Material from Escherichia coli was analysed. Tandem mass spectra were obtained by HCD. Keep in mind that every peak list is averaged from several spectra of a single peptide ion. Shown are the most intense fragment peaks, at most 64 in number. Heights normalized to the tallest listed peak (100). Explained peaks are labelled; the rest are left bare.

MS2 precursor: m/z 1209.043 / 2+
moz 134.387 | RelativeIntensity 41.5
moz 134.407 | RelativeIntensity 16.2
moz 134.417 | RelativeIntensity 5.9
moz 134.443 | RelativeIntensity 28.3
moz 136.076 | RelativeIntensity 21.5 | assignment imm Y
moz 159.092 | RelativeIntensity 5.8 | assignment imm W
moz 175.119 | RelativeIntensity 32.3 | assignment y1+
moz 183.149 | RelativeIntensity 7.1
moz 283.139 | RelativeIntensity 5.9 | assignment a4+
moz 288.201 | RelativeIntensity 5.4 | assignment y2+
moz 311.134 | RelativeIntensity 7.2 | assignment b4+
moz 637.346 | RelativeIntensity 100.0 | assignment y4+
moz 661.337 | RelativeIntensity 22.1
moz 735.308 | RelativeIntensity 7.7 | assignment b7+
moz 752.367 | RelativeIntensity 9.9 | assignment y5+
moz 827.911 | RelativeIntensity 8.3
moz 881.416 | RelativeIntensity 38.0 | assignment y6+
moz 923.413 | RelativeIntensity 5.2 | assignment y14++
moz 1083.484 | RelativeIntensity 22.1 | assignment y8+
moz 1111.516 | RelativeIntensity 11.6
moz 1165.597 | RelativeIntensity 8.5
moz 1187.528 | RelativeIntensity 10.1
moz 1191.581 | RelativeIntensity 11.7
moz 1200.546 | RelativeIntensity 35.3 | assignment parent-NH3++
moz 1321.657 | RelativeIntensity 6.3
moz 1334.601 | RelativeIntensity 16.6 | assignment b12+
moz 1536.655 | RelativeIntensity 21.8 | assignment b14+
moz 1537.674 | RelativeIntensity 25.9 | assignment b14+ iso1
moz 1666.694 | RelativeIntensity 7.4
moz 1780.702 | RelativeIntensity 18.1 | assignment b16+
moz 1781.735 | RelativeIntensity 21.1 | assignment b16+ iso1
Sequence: Q(-17.03)AGAFNYTLNRDSDEDWYLR
Estimated confidence: probable
Modified residues: cyclisation to pyroglutamate on Q1; Calculated mass: 2416.0720 Da; Explained intensity: 68%; Cleavages seen: 9 of 19; Residues whose order the peaks leave open: Q1-A4, F5-N6, T8-D12, S13-D14, W17-Y18